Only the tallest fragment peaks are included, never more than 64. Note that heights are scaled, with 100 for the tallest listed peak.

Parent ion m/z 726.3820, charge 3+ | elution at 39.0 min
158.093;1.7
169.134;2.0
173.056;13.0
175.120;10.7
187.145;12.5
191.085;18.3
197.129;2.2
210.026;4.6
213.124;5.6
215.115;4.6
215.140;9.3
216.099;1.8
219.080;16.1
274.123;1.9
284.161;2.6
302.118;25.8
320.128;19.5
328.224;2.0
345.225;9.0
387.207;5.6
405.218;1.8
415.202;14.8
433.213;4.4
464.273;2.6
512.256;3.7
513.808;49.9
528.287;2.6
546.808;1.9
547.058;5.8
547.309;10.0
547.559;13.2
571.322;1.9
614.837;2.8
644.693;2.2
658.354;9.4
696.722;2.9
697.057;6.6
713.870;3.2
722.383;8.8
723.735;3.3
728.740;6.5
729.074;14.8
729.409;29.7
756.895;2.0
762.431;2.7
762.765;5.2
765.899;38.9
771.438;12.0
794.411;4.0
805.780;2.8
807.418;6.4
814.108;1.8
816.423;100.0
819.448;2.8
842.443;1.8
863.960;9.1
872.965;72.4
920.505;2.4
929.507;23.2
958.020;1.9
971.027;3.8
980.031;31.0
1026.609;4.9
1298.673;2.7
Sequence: SMTLLTSQSSDVRPLSEGIR
Conf.: 99%
Competing matches: -
Theoretical neutral mass: 2176.1158 Da
Mass error: +3.8 ppm
Intensity explained: 77%
Cleavages seen: 14 of 19
From protein: Probable cytosol aminopeptidase (pepA, A0A0S4KS88)
Location: 159-178
Protein's organism: Candidatus Nitrospira
Precursor neutral mass: 2176.124 Da
Residues whose order the peaks leave open: S1-M2, P14-E17, G18-I19
Ions assigned:
m/z 158.09: y1-NH3
m/z 175.12: y1
m/z 187.15: int(TL-CO)
m/z 191.09: a2
m/z 197.13: int(TL-H2O)
m/z 215.14: int(TL)
m/z 216.10: int(SQ)
m/z 219.08: b2
m/z 302.12: b3-H2O
m/z 320.13: b3
m/z 328.22: int(TLL)
m/z 345.23: y3
m/z 405.22: a4
m/z 415.20: b4-H2O
m/z 433.21: b4
m/z 464.27: y8++
m/z 513.81: y9++
m/z 528.29: b5-H2O
m/z 571.32: y10++
m/z 614.84: y11++
m/z 658.35: y12++
m/z 713.87: y13-NH3++
m/z 722.38: y13++
m/z 756.90: y14-H2O++
m/z 765.90: y14++
m/z 771.44: y7
m/z 807.42: y15-H2O++
m/z 816.42: y15++
m/z 863.96: y16-H2O++
m/z 872.97: y16++
m/z 920.51: y17-H2O++
m/z 929.51: y17++
m/z 971.03: y18-H2O++
m/z 980.03: y18++
m/z 1026.61: y9
m/z 1298.67: y12-NH3

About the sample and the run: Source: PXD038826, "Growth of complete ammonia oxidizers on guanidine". The sample was prepared from Candidatus Nitrospira inopinata. The digestion used trypsin. Fragmentation: HCD; instrument: Q Exactive HF.